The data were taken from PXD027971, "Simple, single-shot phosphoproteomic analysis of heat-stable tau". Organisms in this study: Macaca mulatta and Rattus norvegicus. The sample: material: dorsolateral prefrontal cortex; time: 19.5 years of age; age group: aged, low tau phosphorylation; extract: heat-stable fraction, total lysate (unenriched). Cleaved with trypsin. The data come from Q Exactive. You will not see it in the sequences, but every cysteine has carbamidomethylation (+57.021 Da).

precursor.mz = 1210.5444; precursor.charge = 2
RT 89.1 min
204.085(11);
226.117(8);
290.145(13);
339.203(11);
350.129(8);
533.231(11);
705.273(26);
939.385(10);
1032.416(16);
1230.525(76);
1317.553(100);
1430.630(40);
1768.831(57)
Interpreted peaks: 290.15 (y2+ +DR), 533.23 (y4+ +QD), 705.27 (y6+ +GD), 1032.42 (y9+ +PTE), 1230.53 (y11+ +PT), 1317.55 (y12+ +S), 1430.63 (y13+ +L), 1768.83 (y16+ +PQL), 226.12 (internal PQ), 339.20 (internal PQL)
Matches:
- QSYGESPQLLSPTPTEGDQDDR - 90%
Modifications: none
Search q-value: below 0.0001
Neutral mass: 2419.074 Da
Order not fixed by the main ion series: Q1-S6, P7-L9, P12-T13, P14-E16, G17-D18, Q19-D20, D21-R22